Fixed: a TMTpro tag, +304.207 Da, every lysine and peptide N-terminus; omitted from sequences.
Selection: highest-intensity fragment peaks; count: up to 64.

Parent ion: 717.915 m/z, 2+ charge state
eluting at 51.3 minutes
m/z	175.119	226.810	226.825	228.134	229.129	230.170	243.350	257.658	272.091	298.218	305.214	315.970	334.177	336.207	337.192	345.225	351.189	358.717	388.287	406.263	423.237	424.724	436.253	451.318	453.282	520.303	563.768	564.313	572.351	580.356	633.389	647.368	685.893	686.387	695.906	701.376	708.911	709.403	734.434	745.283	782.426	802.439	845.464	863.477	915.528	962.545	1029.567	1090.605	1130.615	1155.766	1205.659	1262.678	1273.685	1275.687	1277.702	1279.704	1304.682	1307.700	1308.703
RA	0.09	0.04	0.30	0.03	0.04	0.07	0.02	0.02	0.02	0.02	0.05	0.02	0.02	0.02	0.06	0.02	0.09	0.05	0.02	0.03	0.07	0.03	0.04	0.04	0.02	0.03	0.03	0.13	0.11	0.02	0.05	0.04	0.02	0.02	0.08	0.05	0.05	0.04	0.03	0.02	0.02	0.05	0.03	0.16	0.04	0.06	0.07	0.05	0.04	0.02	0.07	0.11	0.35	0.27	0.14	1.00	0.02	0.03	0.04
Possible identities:
1. TNLTEVQVAR (prob. 99%)
Modified residues: only the fixed ones | Elemental formula: C55[13C]7H108N16[15N]2O20 | Matched intensity: 22% | Backbone bonds with an ion: 8 of 9 | Observed mass: 1433.815 Da
Labelled peaks:
  175.119 y1
  345.225 y3
  572.351 y5
  802.439 y7
  915.528 y8
  1029.567 y9
  406.263 b1
  520.303 b2
  633.389 b3
  734.434 b4
  863.477 b5
  962.545 b6
  1090.605 b7
  229.129 y2-NH3
  845.464 b5-H2O
  708.911 precursor-H2O^2+
  709.403 precursor-NH3^2+
  305.214 cleaved tag

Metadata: The protein sample was treated with trypsin for digestion. Data were collected on Orbitrap Fusion Lumos.